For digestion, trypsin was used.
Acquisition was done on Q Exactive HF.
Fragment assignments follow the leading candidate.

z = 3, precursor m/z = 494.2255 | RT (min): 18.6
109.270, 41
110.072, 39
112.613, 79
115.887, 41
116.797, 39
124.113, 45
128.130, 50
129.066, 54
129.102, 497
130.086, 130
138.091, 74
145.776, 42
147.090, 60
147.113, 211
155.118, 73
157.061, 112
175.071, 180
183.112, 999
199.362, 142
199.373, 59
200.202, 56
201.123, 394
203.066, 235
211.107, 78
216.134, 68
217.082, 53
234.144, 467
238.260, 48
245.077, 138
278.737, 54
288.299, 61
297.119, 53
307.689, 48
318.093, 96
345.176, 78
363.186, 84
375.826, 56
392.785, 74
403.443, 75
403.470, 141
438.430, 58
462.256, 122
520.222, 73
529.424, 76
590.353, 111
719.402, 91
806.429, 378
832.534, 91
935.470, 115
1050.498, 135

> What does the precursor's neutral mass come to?
The expression (m/z − 1.00728) × 3 evaluates to 1479.655 Da.

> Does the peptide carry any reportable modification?
None to report.

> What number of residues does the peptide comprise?
It contains 13 residues.

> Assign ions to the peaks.
y_1 = 147.113, y_2 = 234.144, y_3 = 363.186, y_4 = 462.256, y_5 = 590.353, y_6 = 719.402, y_7 = 806.429, y_8 = 935.470, y_9 = 1050.498, y_1-H2O = 129.102, y_1-NH3 = 130.086, y_2-H2O = 216.134, y_3-H2O = 345.176, b_2-H2O = 211.107, a_2 = 201.123, internal SDD = 318.093

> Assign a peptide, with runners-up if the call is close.
EVSDDESEKVESK
Confidence: 0.99

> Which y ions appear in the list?
y1, y2, y3, y4, y5, y6, y7, y8 and y9.

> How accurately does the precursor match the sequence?
The calculated value is m/z 494.2265, and the resulting error is -2.0 ppm.

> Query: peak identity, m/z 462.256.
The ion at m/z 462.256 is y_4, corresponding to the last 4 residues (VESK), charge 1+.

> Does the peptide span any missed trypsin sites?
The missed-cleavage count is 1, with no cut after K9.